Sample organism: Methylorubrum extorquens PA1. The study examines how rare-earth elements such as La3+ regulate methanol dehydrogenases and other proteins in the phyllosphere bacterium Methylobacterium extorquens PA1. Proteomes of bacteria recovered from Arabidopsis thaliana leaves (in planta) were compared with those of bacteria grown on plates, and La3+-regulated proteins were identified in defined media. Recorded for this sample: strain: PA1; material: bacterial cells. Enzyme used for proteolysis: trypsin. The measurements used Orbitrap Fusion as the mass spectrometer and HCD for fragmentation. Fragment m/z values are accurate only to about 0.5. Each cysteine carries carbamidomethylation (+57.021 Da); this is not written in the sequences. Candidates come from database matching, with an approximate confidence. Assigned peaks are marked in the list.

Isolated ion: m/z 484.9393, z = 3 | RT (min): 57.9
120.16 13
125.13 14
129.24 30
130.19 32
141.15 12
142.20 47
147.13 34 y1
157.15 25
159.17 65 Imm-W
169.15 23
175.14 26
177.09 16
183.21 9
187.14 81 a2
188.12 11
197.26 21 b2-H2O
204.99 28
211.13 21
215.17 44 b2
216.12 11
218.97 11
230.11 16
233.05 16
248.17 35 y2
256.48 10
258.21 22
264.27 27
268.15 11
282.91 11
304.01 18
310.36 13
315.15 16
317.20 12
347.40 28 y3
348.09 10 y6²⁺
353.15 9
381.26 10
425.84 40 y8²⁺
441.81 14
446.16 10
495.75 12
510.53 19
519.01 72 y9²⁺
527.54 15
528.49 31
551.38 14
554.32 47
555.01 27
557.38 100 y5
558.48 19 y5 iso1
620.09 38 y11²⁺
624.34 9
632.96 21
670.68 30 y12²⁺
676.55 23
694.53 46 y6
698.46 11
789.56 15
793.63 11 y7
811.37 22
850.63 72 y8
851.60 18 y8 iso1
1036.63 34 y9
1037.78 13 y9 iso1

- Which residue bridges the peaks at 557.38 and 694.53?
  The two peaks differ by 137.15; this matches histidine (H), residue mass 137.06.

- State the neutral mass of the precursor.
  1451.796 Da, the result of (m/z minus 1.00728) times 3.

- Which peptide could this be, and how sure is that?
  LTMAWGVHPIVTK
Estimated probability: 99%

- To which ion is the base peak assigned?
  m/z 557.38 is labelled y5, which refers to the last 5 residues (PIVTK), charge 1+.

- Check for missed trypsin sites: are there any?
  None present.